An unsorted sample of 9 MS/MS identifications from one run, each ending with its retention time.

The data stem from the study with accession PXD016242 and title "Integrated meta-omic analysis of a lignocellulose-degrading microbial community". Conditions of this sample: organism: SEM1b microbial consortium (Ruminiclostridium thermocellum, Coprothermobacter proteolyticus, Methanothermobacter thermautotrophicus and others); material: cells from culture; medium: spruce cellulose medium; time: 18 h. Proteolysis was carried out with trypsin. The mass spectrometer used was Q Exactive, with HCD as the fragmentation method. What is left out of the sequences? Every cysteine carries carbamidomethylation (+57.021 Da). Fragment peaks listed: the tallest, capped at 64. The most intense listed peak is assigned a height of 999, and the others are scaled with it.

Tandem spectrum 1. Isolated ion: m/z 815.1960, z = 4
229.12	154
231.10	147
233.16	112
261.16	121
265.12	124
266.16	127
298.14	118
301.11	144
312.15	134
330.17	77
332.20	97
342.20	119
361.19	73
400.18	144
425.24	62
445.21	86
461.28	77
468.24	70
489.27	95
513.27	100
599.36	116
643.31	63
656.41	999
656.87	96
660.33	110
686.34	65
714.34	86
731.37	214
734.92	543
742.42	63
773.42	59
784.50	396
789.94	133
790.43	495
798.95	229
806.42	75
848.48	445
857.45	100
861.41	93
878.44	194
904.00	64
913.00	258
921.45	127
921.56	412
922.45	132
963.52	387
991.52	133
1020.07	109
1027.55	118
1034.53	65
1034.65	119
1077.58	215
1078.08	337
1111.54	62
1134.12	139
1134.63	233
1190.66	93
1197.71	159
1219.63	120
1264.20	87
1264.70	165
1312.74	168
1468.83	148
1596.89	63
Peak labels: y(6) at 656.41, y(7) +K at 784.50, y(8) +H at 921.56, y(8)^2 at 461.28, y(9) +L at 1034.65, y(10) +Y at 1197.71, y(10)^2 at 599.36, y(11) +D at 1312.74, y(11)^2 at 656.87, y(13) +GV at 1468.83, y(13)^2 at 734.92, y(14) +Q at 1596.89, y(14)^2 at 798.95, y(15)^2 +V at 848.48, y(16)^2 +E at 913.00, y(17)^2 +T at 963.52, y(18)^2 +L at 1020.07, y(19)^2 +D at 1077.58, y(20)^2 +L at 1134.12, y(21)^2 +L at 1190.66, y(22)^2 +F at 1264.20, b(3) +AFL at 332.20, b(7) at 731.37, b(8) +F at 878.44, b(9) +L at 991.52, b(11) +LD at 1219.63, y(14)-18^2 at 789.94, y(14)-17^2 at 790.43, y(16)-18^2 at 904.00, b(7)-17 at 714.34, b(8)-17 at 861.41, int. LD at 229.12, int. TE at 231.10, int. FL-28 at 233.16, int. FL at 261.16, int. HK at 266.16, int. GEN at 301.11, int. DLT-18 at 312.15, int. DLT at 330.17, int. LLD at 342.20, int. NVF at 361.19, int. GENV at 400.18, int. FLLD at 489.27, y(19)^2 13C at 1078.08, y(20)^2 13C at 1134.63, y(22)^2 13C at 1264.70
Peptide: AFLGENVFLLDLTEVQGVDYLHKPTGILR
Posterior probability: 0.99
Eluted at 50.0 min

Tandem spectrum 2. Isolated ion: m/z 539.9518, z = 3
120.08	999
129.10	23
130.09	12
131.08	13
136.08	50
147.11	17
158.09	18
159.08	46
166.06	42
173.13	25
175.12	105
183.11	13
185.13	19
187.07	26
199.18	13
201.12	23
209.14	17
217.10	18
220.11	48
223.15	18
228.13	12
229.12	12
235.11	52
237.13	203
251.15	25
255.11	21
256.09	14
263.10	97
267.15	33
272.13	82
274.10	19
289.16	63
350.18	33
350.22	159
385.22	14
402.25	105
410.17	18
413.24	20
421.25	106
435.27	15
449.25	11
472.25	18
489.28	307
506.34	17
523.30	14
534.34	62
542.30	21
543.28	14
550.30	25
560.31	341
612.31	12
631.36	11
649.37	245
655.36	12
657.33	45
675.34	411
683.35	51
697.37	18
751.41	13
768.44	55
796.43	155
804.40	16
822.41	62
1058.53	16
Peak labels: y(1) +R at 175.12, y(2) +N at 289.16, y(3) +I at 402.25, y(4) +S at 489.28, y(5) +A at 560.31, y(6) +D at 675.34, y(7) +F at 822.41, b(2) +VH at 237.13, b(3) +I at 350.22, b(4) +A at 421.25, b(5) +L at 534.34, b(6) +D at 649.37, b(7) +F at 796.43, b(8)^2 +F at 472.25, b(9) +D at 1058.53, y(1)-17 at 158.09, y(2)-17 at 272.13, y(3)-17 at 385.22, y(5)-18 at 542.30, y(5)-17 at 543.28, y(6)-18 at 657.33, y(7)-18 at 804.40, b(6)-18 at 631.36, a(2) at 209.14, a(5) at 506.34, a(7) at 768.44, int. AS-28 at 131.08, int. AS at 159.08, int. SI-28 at 173.13, int. SI-18 at 183.11, int. IA at 185.13, int. DA at 187.07, int. SI at 201.12, int. HI-28 at 223.15, int. IN at 228.13, int. LD at 229.12, int. DF-28 at 235.11, int. HI at 251.15, int. DAS-18 at 256.09, int. DF at 263.10, int. DAS at 274.10, int. DFF at 410.17, int. IALD at 413.24, int. HIAL at 435.27, immonium F at 120.08
Peptide: VHIALDFFDASINR
Posterior probability: 0.99
Eluted at 35.0 min

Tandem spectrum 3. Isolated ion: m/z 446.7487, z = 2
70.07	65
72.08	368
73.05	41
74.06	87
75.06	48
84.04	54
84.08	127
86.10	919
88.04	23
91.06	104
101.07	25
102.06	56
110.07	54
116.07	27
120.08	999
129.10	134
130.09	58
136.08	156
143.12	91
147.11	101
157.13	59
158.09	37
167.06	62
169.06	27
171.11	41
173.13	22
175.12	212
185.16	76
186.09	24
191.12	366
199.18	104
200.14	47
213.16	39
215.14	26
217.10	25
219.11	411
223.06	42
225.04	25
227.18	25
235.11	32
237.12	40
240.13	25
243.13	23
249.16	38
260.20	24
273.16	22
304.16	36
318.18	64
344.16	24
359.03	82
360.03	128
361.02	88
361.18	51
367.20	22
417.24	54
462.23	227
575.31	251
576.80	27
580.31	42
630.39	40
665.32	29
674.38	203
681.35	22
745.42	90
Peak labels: y(1) +R at 175.12, y(2) +E at 304.16, y(3) +G at 361.18, y(4) +T at 462.23, y(5) +L at 575.31, y(6) +V at 674.38, y(7) +A at 745.42, b(2) +FA at 219.11, b(3) +V at 318.18, y(1)-17 at 158.09, y(3)-17 at 344.16, a(2) at 191.12, int. AV-28 at 143.12, int. AV at 171.11, int. VL-28 at 185.16, int. VL at 213.16, int. LT at 215.14, immonium V at 72.08, immonium T at 74.06, immonium E-18 at 84.04, immonium L/I at 86.10, immonium E at 102.06, immonium F at 120.08
Peptide: FAVLTGER
Posterior probability: 0.99
Eluted at 15.7 min

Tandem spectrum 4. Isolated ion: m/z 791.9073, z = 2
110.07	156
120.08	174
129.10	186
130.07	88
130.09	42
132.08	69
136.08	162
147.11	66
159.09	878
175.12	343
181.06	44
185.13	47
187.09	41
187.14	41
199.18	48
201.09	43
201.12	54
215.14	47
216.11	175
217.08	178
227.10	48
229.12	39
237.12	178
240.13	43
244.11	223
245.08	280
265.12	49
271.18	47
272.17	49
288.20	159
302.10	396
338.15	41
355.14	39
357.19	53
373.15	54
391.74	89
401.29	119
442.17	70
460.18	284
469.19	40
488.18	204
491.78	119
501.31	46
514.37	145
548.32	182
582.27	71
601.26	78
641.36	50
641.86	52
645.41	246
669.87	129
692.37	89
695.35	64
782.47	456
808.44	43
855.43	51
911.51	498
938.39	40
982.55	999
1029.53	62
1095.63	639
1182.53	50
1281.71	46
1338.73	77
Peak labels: y(1) +R at 175.12, y(2) +L at 288.20, y(3) +I at 401.29, y(4) +L at 514.37, y(5) +M at 645.41, y(6) +H at 782.47, y(6)^2 at 391.74, y(7) +E at 911.51, y(8) +A at 982.55, y(8)^2 at 491.78, y(9) +L at 1095.63, y(9)^2 at 548.32, y(10) +W at 1281.71, y(10)^2 at 641.36, y(11) +G at 1338.73, y(11)^2 at 669.87, b(2) +DE at 245.08, b(3) +G at 302.10, b(4) +W at 488.18, b(5) +L at 601.26, b(10) at 1182.53, y(2)-17 at 271.18, a(2) at 217.08, a(4) at 460.18, int. LA at 185.13, int. AE at 201.09, int. GW-28 at 216.11, int. GW at 244.11, int. AEH at 338.15, int. EGW-18 at 355.14, int. GWL at 357.19, int. EGW at 373.15, int. AEHM at 469.19, immonium H at 110.07, immonium W at 159.09, y(10)^2 13C at 641.86
Peptide: DEGWLAEHMLILR
Posterior probability: 0.99
Eluted at 39.9 min

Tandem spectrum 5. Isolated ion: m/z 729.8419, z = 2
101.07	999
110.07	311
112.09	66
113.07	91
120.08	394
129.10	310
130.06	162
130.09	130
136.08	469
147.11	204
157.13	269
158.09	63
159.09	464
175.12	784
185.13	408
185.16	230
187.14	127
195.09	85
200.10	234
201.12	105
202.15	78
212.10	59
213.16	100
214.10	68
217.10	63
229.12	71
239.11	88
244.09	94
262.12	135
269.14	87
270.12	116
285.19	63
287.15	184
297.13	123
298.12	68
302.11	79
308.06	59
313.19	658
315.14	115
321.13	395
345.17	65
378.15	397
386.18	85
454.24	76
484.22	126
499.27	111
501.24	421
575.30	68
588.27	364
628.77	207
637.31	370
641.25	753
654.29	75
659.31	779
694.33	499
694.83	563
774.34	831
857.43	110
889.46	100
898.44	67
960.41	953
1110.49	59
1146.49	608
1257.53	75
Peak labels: y(1) +R at 175.12, y(4) +PND at 501.24, y(5) +S at 588.27, y(6) +A at 659.31, y(7) +D at 774.34, y(8) +W at 960.41, y(9) +W at 1146.49, b(2) +IA at 185.13, b(3) +Q at 313.19, b(4) +W at 499.27, y(1)-17 at 158.09, y(3)-18 at 386.18, y(4)-17 at 484.22, y(10)-17 at 1257.53, y(10)-18^2 at 628.77, a(2) at 157.13, a(3) at 285.19, int. AQ at 200.10, int. PN at 212.10, int. QW-28 at 287.15, int. WD at 302.11, int. QW at 315.14, immonium Q at 101.07, immonium R-17 at 112.09, immonium W at 159.09
Peptide: IAQWWDASPNDR
Posterior probability: 0.99
Eluted at 22.7 min

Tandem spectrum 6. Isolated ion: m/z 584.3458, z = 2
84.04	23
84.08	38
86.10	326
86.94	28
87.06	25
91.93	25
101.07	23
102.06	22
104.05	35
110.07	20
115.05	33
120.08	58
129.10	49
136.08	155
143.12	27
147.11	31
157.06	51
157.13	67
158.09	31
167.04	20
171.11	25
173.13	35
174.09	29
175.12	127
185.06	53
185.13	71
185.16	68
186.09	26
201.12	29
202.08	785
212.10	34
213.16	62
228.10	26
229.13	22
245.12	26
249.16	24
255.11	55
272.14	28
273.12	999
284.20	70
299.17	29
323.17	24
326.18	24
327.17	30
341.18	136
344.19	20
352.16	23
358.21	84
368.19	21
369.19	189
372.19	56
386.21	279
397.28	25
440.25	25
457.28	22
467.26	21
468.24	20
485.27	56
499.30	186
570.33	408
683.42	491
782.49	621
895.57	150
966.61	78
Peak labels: y(1) +R at 175.12, y(3) +PN at 386.21, y(4) +I at 499.30, y(5) +A at 570.33, y(6) +L at 683.42, y(8) +IV at 895.57, y(9) +A at 966.61, b(2) +SN at 202.08, b(3) +A at 273.12, b(5) +IV at 485.27, y(1)-17 at 158.09, y(2)-17 at 272.14, y(3)-17 at 369.19, b(2)-17 at 185.06, b(3)-18 at 255.11, b(4)-18 at 368.19, b(5)-18 at 467.26, b(5)-17 at 468.24, a(2) at 174.09, a(3) at 245.12, a(5) at 457.28, int. AI-28 at 157.13, int. AI at 185.13, int. IV-28 at 185.16, int. NA at 186.09, int. PN at 212.10, int. IV at 213.16, int. AIV at 284.20, int. NAI at 299.17, int. AIVL at 397.28, immonium L/I at 86.10, immonium N at 87.06
Peptide: SNAIVLAIPNR
Posterior probability: 0.99
Eluted at 21.6 min

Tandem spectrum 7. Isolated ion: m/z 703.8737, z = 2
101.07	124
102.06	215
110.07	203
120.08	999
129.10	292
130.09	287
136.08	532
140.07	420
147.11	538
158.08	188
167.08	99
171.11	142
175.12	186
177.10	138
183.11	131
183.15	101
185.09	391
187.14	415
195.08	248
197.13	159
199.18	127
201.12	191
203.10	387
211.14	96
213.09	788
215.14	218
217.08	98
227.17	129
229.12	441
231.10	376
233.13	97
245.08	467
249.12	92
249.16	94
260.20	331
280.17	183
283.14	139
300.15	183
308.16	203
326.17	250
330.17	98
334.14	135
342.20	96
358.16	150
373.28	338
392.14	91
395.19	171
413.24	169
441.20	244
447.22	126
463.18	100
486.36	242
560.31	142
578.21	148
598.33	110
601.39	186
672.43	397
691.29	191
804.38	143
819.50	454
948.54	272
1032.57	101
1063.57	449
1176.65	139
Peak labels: y(1) +K at 147.11, y(2) +I at 260.20, y(3) +L at 373.28, y(4) +I at 486.36, y(5) +D at 601.39, y(6) +A at 672.43, y(7) +F at 819.50, y(8) +E at 948.54, y(9) +D at 1063.57, y(10) +L at 1176.65, b(2) +ET at 231.10, y(1)-18 at 129.10, y(1)-17 at 130.09, b(2)-18 at 213.09, b(3)-18 at 326.17, b(4)-18 at 441.20, a(1) at 102.06, a(2) at 203.10, int. TL-28 at 187.14, int. TL-18 at 197.13, int. IL-28 at 199.18, int. LD-28 at 201.12, int. TL at 215.14, int. DE-28 at 217.08, int. IL at 227.17, int. LD at 229.12, int. DE at 245.08, int. ADI at 300.15, int. TLD at 330.17, int. FAD at 334.14, int. DIL at 342.20, int. LDE at 358.16, int. DEF at 392.14, int. ADIL at 413.24, int. FADI at 447.22, int. DEFA at 463.18, immonium F at 120.08
Peptide: ETLDEFADILIK
Posterior probability: 0.99
Eluted at 46.4 min

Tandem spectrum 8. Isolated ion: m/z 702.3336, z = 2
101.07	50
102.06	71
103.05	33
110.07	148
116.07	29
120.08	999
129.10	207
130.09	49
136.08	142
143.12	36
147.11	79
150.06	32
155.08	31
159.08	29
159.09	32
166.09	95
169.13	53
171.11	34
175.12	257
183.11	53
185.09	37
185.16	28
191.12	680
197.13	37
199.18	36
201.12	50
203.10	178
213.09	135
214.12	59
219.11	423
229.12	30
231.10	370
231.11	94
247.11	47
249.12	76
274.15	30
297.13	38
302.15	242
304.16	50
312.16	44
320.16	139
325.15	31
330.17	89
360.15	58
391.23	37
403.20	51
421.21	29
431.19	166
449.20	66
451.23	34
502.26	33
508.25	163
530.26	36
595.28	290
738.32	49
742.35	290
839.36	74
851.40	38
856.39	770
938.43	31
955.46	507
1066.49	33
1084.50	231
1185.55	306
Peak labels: y(1) +R at 175.12, y(2) +E at 304.16, y(3) +F at 451.23, y(4) +G at 508.25, y(5) +S at 595.28, y(6) +F at 742.35, y(7) +N at 856.39, y(8) +V at 955.46, y(9) +E at 1084.50, y(10) +T at 1185.55, b(2) +AF at 219.11, b(3) +T at 320.16, b(4) +E at 449.20, y(7)-17 at 839.36, y(8)-17 at 938.43, y(9)-18 at 1066.49, b(3)-18 at 302.15, b(4)-18 at 431.19, b(5)-18 at 530.26, a(2) at 191.12, a(4) at 421.21, int. EV-28 at 201.12, int. TE-28 at 203.10, int. TE-18 at 213.09, int. VN at 214.12, int. EV at 229.12, int. TE at 231.10, int. FT-18 at 231.11, int. FT at 249.12, int. TEV-18 at 312.16, int. TEV at 330.17, immonium E at 102.06, immonium F at 120.08
Peptide: AFTEVNFSGFER
Posterior probability: 0.99
Eluted at 27.4 min

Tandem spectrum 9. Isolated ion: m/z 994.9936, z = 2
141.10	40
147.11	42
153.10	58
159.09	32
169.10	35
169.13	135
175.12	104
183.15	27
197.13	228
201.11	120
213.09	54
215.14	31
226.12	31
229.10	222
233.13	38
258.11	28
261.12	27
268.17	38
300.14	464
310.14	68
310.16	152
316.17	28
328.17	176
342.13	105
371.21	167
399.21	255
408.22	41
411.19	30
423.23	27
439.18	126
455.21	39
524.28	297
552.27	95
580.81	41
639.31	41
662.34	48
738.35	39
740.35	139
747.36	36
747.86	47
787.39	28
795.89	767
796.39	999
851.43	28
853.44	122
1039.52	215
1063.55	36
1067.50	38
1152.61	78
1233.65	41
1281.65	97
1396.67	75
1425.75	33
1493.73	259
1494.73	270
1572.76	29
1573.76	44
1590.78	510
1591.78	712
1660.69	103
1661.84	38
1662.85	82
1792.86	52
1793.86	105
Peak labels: y(1) +R at 175.12, y(3) +TF at 423.23, y(4) +T at 524.28, y(5) +D at 639.31, y(6) +T at 740.35, y(7) +I at 853.44, y(8) +W at 1039.52, y(9) +I at 1152.61, y(10) +E at 1281.65, y(11) +D at 1396.67, y(12) +P at 1493.73, y(12)^2 at 747.36, y(13) +P at 1590.78, y(13)^2 at 795.89, y(15) +MA at 1792.86, b(2) +VP at 197.13, b(3) +M at 328.17, b(4) +A at 399.21, y(13)-18 at 1572.76, y(13)-17 at 1573.76, b(3)-18 at 310.16, a(2) at 169.13, a(4) at 371.21, int. AP-28 at 141.10, int. AP at 169.10, int. PM-28 at 201.11, int. PD at 213.09, int. IT at 215.14, int. PM at 229.10, int. PMA at 300.14, int. PPD at 310.14, int. PDE at 342.13, int. PPDE at 439.18, int. PDEI at 455.21, int. PPDEI at 552.27, immonium W at 159.09, y(12)^2 13C at 747.86, y(13)^2 13C at 796.39, y(12) 13C at 1494.73, y(13) 13C at 1591.78, y(15) 13C at 1793.86
Peptide: VPMAPPDEIWITDTTFR
Posterior probability: 0.99
Eluted at 42.9 min